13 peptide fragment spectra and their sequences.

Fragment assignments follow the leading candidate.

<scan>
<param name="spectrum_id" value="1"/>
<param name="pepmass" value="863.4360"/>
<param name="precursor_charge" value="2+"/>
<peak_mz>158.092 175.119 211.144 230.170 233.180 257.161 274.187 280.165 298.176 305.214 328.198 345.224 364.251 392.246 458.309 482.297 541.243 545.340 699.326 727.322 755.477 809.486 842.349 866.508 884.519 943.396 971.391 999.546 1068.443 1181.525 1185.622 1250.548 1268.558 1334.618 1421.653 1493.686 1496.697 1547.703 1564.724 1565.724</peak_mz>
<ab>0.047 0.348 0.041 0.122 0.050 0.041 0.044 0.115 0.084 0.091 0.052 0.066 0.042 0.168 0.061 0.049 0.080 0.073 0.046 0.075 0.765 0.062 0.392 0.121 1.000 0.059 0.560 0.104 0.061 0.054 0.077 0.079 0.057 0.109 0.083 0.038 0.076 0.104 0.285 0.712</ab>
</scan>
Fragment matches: y1+ 175.12; y2+ 274.19; y3+ 345.22; y4+ 458.31; y5+ 545.34; y7+ 755.48; y8+ 884.52; y9+ 999.55; y10+ 1185.62; y11+ 1334.62; b1+ 392.25; b2+ 541.24; b3+ 727.32; b4+ 842.35; b5+ 971.39; b6+ 1068.44; b7+ 1181.53; b8+ 1268.56; y1-NH3+ 158.09; y2-NH3+ 257.16; y3-NH3+ 328.20; y8-H2O+ 866.51; b8-H2O+ 1250.55; a1+ 364.25; a3+ 699.33; a5+ 943.40; PL internal 211.14; PLS-H2O internal 280.17; PLS internal 298.18; PLSIA internal 482.30; cleaved tag 305.21
Match: [+304.2071]-SC[+45.9877]WDEPLSIAVR 90%
Neutral mass: 1724.857 Da

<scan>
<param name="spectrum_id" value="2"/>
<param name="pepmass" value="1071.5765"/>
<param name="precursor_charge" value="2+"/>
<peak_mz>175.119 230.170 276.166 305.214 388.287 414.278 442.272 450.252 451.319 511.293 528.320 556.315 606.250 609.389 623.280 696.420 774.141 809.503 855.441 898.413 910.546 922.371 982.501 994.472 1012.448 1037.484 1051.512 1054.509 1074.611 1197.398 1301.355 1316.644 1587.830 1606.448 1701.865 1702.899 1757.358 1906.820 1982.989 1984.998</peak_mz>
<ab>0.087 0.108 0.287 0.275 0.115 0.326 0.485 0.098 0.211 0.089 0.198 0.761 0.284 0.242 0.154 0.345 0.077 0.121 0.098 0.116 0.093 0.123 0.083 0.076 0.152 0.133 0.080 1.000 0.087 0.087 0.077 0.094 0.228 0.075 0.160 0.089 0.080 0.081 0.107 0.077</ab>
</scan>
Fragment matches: y1+ 451.32; y3+ 609.39; y4+ 696.42; y5+ 809.50; y6+ 910.55; b1+ 442.27; b2+ 556.32; b6+ 982.50; a1+ 414.28; a2+ 528.32; cleaved tag 305.21
Match: [+304.2071]-HNPSNQSYTLSGTK[+304.2071] 99%
Neutral mass: 2141.138 Da
Residues the ladder does not order: P3-Q6, S7-Y8, G12-T13

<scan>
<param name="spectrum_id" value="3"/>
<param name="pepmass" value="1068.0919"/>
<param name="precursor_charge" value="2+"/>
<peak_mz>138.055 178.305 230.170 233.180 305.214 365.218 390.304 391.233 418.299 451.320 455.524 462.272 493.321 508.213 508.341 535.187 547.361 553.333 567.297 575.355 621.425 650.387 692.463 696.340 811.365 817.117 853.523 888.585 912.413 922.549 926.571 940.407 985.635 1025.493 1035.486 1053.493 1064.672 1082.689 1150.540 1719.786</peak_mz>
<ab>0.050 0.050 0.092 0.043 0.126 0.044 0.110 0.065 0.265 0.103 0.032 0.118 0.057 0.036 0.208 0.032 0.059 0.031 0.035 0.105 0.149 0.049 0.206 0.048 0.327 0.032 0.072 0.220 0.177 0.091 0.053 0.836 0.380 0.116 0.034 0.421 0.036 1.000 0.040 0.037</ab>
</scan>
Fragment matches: y1+ 451.32; y2+ 508.34; y3+ 621.43; y4+ 692.46; y6+ 888.59; y7+ 985.64; y7++ 493.32; y8+ 1082.69; b1+ 418.30; b2+ 567.30; b3+ 696.34; b4+ 811.37; b5+ 940.41; b6+ 1053.49; b7+ 1150.54; b6-H2O+ 1035.49; a1+ 390.30; a5+ 912.41; a6+ 1025.49; PPVA internal 365.22; PPPV internal 391.23; PPPVA internal 462.27; PPPVAL internal 575.36; cleaved tag 305.21
Match: [+304.2071]-IC[+45.9877]EDEIPPPVALGK[+304.2071] 90%
Neutral mass: 2134.169 Da

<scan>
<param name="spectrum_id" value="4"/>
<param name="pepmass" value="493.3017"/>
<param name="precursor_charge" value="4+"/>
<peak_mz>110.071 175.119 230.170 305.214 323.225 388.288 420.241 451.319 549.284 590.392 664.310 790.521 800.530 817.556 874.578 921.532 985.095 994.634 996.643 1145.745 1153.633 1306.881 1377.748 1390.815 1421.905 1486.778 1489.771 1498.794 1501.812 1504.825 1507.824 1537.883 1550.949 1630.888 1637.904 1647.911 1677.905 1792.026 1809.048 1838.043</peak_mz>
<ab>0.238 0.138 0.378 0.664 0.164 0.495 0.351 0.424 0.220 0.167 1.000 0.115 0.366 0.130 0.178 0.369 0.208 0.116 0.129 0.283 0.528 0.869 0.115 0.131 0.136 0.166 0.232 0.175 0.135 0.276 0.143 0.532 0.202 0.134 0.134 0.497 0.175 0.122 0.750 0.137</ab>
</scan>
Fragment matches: y1+ 451.32; y4+ 817.56; y6+ 1306.88; y7+ 1421.91; y8+ 1550.95; b1+ 420.24; b2+ 549.28; b3+ 664.31; b5+ 1153.63; y2-NH3+ 590.39; y4-NH3+ 800.53; cleaved tag 305.21
Match: [+304.2071]-DEDGK[+304.2071]PIRK[+304.2071] 99%
Neutral mass: 1969.178 Da
Residues the ladder does not order: G4-K5, P6-R8

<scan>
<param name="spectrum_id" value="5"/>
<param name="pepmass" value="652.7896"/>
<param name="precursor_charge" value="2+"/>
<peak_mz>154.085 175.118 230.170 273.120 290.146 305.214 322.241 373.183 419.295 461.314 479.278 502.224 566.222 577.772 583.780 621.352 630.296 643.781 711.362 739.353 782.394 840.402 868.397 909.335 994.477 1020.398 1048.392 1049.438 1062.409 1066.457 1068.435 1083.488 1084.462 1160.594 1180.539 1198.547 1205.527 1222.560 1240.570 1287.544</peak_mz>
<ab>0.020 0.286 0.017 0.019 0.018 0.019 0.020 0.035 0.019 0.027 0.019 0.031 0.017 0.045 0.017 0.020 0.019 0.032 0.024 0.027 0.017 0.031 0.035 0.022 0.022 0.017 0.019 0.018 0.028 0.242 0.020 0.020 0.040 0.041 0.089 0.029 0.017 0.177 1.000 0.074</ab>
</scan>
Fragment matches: y1+ 175.12; y2+ 290.15; y4+ 566.22; b1+ 461.31; b3+ 739.35; b4+ 868.40; y2-NH3+ 273.12; y3-CH4SO+ 373.18; y4-CH4SO+ 502.22; b6-CH4SO+ 1066.46; a3+ 711.36; a4+ 840.40; p-H2O++ 643.78; cleaved tag 305.21
Match: [+304.2071]-RC[+45.9877]EEM[+15.9949]DR 90%
Neutral mass: 1303.565 Da

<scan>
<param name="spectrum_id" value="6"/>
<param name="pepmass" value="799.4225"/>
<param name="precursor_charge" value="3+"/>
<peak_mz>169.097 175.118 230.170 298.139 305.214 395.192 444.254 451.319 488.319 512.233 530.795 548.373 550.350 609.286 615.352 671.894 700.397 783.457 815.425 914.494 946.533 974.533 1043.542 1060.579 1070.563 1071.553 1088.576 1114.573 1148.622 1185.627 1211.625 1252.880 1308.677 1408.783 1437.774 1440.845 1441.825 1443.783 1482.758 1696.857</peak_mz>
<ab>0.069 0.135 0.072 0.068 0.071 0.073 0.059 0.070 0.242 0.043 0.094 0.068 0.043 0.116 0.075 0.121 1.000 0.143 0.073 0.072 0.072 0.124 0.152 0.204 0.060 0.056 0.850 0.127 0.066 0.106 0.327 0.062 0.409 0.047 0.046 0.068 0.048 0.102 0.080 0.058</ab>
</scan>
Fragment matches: y1+ 175.12; y4+ 488.32; y6+ 700.40; y7+ 815.43; y8+ 914.49; y9+ 1043.54; y10+ 1114.57; y11+ 1211.63; y12+ 1308.68; b6++ 444.25; b7+ 974.53; b8+ 1088.58; b9+ 1185.63; b12+ 1482.76; b14+ 1696.86; b3-NH3+ 615.35; b8-H2O+ 1070.56; b8-NH3+ 1071.55; a7+ 946.53; a8+ 1060.58; PA internal 169.10; PAE internal 298.14; PPAE internal 395.19; PAEVD internal 512.23; PPAEVD internal 609.29; cleaved tag 305.21
Match: [+304.2071]-RGNPASSNPPAEVDPDTVLR 99%
Neutral mass: 2395.246 Da
Residues the ladder does not order: R1-S6, P15-D16, T17-L19

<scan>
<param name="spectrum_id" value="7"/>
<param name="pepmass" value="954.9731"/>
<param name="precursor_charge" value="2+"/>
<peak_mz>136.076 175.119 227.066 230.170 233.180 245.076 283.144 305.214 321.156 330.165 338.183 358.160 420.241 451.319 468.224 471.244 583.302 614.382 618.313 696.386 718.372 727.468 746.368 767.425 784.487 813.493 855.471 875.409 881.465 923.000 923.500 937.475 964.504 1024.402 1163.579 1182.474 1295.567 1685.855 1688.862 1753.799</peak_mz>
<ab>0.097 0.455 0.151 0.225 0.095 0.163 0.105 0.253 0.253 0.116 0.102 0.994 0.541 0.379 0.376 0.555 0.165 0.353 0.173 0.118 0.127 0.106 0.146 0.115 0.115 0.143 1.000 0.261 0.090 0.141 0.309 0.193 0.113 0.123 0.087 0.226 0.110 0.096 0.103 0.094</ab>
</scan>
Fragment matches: y1+ 451.32; y2+ 614.38; y3+ 727.47; y4+ 784.49; y7+ 1163.58; b1+ 420.24; b2+ 583.30; b3+ 746.37; b4+ 875.41; b5+ 1024.40; b7+ 1182.47; b8+ 1295.57; a3+ 718.37; Y immonium 136.08; cleaved tag 305.21
Match: [+304.2071]-DYYEC[+45.9877]TGIYK[+304.2071] 90%
Neutral mass: 1907.932 Da

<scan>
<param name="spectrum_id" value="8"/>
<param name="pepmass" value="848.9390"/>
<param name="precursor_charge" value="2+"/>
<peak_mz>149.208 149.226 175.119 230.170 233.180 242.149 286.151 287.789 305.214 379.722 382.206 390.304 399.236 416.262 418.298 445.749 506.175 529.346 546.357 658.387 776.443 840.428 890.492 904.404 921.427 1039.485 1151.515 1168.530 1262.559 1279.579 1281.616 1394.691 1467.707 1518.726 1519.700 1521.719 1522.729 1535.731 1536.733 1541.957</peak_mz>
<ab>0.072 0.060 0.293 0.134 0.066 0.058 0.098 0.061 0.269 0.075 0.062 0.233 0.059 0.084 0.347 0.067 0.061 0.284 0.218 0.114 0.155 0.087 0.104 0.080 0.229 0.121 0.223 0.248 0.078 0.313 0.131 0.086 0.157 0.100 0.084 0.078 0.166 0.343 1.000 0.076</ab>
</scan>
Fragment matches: y1+ 175.12; y3+ 416.26; y4+ 529.35; y5+ 658.39; y7+ 921.43; y9+ 1151.52; y10+ 1279.58; b1+ 418.30; b2+ 546.36; b4+ 776.44; b5+ 890.49; b6+ 1039.49; b7+ 1168.53; b8+ 1281.62; b9+ 1394.69; y2-NH3+ 286.15; y3-NH3+ 399.24; y7-NH3+ 904.40; y10-NH3+ 1262.56; a1+ 390.30; p-NH3++ 840.43; LQ internal 242.15; NC[+45.9877]EL internal 506.18; cleaved tag 305.21
Match: [+304.2071]-LQTENC[+45.9877]ELLQR 90%
Neutral mass: 1695.863 Da

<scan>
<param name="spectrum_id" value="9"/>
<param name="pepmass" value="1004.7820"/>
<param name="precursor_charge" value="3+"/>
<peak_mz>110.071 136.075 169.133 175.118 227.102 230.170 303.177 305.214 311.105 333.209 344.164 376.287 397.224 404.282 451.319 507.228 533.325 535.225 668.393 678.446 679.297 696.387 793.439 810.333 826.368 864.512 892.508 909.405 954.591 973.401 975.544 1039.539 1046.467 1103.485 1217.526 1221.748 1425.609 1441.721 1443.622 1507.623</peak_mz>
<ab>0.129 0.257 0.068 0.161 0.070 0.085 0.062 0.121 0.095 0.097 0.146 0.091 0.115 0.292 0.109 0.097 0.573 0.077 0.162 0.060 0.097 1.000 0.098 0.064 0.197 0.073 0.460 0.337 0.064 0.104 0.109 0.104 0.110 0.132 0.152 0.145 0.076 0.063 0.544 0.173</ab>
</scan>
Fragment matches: y1+ 175.12; y2+ 303.18; y5+ 679.30; y6+ 826.37; y7+ 973.40; y12+ 1507.62; b1+ 404.28; b2+ 533.33; b3+ 696.39; b4+ 793.44; b5+ 892.51; b6+ 1039.54; y7-CH4SO+ 909.41; y8-CH4SO+ 1046.47; y9-CH4SO+ 1103.49; y10-CH4SO+ 1217.53; y12-CH4SO+ 1443.62; b6-CH4SO+ 975.54; b10-CH4SO+ 1441.72; a1+ 376.29; a3+ 668.39; a5+ 864.51; PE internal 227.10; M[+15.9949]Y internal 311.11; PVM[+15.9949] internal 344.16; YPVM[+15.9949] internal 507.23; PENGH internal 535.23; H immonium 110.07; Y immonium 136.08; cleaved tag 305.21
Match: [+304.2071]-VEYPVM[+15.9949]YSTDPENGHM[+15.9949]FNC[+45.9877]IQR 90%
Neutral mass: 3011.324 Da

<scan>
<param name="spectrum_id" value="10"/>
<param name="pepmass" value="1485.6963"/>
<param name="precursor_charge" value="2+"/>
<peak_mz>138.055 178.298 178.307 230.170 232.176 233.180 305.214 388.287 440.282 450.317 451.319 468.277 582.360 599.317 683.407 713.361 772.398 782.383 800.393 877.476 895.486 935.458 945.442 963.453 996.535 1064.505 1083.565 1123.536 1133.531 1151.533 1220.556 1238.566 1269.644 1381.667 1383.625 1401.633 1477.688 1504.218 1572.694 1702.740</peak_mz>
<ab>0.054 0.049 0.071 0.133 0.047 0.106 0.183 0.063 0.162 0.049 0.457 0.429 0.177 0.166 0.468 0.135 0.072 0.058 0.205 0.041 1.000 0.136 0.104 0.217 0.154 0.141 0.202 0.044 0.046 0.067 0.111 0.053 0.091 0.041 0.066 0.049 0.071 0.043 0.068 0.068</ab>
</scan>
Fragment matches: y1+ 451.32; y2+ 582.36; y3+ 683.41; y5+ 895.49; y6+ 996.54; y7+ 1083.57; y8+ 1269.64; b1+ 468.28; b2+ 599.32; b3+ 713.36; b4+ 800.39; b5+ 963.45; b6+ 1064.51; b7+ 1151.53; b8+ 1238.57; b9+ 1401.63; b11+ 1572.69; y5-H2O+ 877.48; y9-NH3+ 1381.67; b4-H2O+ 782.38; b5-H2O+ 945.44; b7-H2O+ 1133.53; b8-H2O+ 1220.56; b9-H2O+ 1383.63; a1+ 440.28; a4+ 772.40; a5+ 935.46; a7+ 1123.54; cleaved tag 305.21
Match: [+304.2071]-YMNSYTSSYGNEWSTPDTMK[+304.2071] 99%
Neutral mass: 2969.378 Da
Residues the ladder does not order: G10-N11, P16-D17

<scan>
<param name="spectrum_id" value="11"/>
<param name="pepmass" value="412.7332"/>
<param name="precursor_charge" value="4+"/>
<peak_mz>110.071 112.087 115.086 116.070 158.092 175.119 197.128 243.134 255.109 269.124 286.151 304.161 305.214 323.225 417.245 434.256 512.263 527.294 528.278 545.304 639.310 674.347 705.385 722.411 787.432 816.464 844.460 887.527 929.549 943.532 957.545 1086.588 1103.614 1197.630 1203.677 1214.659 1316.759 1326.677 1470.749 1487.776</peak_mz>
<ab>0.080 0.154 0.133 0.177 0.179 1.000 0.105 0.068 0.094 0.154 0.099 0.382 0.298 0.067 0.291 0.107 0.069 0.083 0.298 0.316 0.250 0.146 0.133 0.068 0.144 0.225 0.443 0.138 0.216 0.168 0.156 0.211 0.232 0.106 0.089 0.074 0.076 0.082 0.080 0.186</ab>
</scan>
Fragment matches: y1+ 175.12; y2+ 304.16; y3+ 417.25; y4+ 545.30; y5+ 674.35; y6+ 787.43; y7+ 943.53; y9+ 1214.66; b1+ 434.26; b3+ 705.39; b6+ 1103.61; y1-NH3+ 158.09; y2-H2O+ 286.15; y4-H2O+ 527.29; y4-NH3+ 528.28; y9-NH3+ 1197.63; b4-NH3+ 844.46; b5-NH3+ 957.55; b6-NH3+ 1086.59; LE internal 243.13; R-NH3 immonium 112.09; cleaved tag 305.21
Match: [+304.2071]-ERDRLEQLER 99%
Neutral mass: 1646.904 Da
Residues the ladder does not order: R2-D3

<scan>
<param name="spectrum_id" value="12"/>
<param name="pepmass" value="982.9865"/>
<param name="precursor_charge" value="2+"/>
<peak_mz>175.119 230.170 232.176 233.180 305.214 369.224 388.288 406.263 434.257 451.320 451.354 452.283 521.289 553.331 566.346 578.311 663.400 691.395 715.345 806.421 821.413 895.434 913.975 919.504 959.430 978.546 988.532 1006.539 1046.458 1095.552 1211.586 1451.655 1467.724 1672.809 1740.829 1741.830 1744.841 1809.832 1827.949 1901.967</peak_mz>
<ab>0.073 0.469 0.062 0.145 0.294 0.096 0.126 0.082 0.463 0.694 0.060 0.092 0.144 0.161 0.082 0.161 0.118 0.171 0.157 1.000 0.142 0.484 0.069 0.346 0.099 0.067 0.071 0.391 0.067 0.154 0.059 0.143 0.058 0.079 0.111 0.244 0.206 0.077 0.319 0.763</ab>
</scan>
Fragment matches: y1+ 451.32; y2+ 566.35; y3+ 715.35; y5+ 959.43; y6+ 1046.46; b1+ 434.26; b2+ 521.29; b3+ 578.31; b4+ 691.40; b5+ 806.42; b6+ 919.50; b7+ 1006.54; y5-CH4SO+ 895.43; y7-CH4SO+ 1095.55; b7-H2O+ 988.53; a1+ 406.26; a4+ 663.40; a7+ 978.55; cleaved tag 305.21
Match: [+304.2071]-ESGLDISPM[+15.9949]C[+45.9877]DK[+304.2071] 90%
Neutral mass: 1963.958 Da

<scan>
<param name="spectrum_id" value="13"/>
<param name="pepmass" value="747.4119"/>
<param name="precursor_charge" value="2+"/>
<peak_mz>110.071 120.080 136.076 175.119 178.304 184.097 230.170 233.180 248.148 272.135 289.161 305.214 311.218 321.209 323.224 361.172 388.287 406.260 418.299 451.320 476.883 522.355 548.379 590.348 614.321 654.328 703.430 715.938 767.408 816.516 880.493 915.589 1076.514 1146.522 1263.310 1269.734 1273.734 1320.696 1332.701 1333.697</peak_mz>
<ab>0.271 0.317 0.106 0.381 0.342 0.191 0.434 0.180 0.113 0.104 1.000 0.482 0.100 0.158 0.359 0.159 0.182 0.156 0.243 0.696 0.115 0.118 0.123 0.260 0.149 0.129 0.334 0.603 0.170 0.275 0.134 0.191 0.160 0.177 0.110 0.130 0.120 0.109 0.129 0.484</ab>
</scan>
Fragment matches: y1+ 175.12; y2+ 289.16; y5+ 614.32; y9+ 1076.51; b1+ 418.30; b3+ 654.33; b4+ 767.41; b5+ 880.49; y2-NH3+ 272.14; cleaved tag 305.21
Match: [+304.2071]-IC[+45.9877]SLILPDNR 90%
Neutral mass: 1492.809 Da

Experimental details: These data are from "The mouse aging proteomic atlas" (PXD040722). Origin (species): Mus musculus. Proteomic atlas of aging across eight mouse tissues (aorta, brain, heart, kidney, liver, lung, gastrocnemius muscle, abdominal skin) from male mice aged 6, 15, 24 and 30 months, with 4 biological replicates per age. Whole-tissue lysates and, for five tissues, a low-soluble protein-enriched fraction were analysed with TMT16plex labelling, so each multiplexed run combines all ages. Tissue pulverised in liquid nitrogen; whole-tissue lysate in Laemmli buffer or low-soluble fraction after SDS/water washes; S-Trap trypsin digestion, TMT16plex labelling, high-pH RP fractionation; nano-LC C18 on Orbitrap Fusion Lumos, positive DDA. The peptides result from digestion with trypsin. Analysis was carried out on Orbitrap Fusion Lumos.